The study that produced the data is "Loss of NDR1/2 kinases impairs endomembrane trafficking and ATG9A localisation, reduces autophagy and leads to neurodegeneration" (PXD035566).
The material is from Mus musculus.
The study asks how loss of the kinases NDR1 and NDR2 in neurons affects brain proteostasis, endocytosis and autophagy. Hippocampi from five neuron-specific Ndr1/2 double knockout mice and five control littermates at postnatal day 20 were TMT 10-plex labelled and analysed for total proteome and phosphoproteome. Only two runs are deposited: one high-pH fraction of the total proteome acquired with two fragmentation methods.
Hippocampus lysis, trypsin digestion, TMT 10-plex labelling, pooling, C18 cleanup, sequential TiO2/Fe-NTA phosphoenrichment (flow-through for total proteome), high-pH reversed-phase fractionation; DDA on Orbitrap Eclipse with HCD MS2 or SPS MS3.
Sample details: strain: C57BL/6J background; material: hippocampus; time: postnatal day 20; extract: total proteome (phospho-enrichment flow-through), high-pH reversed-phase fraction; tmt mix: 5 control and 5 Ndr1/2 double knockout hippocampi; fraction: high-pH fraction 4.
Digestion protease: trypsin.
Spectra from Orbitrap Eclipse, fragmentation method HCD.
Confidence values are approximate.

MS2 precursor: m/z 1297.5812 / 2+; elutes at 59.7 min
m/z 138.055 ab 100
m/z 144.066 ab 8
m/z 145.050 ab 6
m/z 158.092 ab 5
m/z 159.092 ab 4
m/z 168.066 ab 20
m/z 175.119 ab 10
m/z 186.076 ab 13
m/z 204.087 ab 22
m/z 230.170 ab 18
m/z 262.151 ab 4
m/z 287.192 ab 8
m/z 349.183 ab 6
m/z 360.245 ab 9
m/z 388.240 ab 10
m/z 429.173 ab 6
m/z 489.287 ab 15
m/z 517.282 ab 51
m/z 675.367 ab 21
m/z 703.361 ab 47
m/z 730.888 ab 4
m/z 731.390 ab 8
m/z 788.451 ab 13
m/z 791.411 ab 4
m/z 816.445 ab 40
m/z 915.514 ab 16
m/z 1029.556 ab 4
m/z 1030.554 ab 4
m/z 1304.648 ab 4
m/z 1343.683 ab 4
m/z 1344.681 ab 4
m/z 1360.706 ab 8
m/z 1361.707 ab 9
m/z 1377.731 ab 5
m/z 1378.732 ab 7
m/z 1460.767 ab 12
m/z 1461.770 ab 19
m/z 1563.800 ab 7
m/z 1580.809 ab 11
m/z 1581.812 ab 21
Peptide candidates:
#1 [TMT6plex]-GTEWLVN[Glycan:HexNAc2Hex5]SSR [strong]
Matched intensity: 84%
Bond coverage: 9 of 9
Protein's organism: Mus musculus
Measured neutral mass: 2593.148 Da
Order not shown by the fragments: none
Fragment matches:
138.055 HexNAc fragment oxonium
517.282 b3
703.361 b4
816.445 b5
204.087 HexNAc oxonium
675.367 a4
1581.812 Y1 iso1
168.066 HexNAc-2H2O oxonium
230.170 intact tag
915.514 b6
489.287 a3
186.076 HexNAc-H2O oxonium
788.451 a5
1580.809 Y1
175.119 y1
388.240 b2
360.245 a2
144.066 HexNAc fragment oxonium
287.192 b1
1378.732 Y0 iso1
349.183 y3
1377.731 Y0
158.092 y1-NH3
1030.554 b7 iso1
159.092 W immonium
262.151 y2
1029.556 b7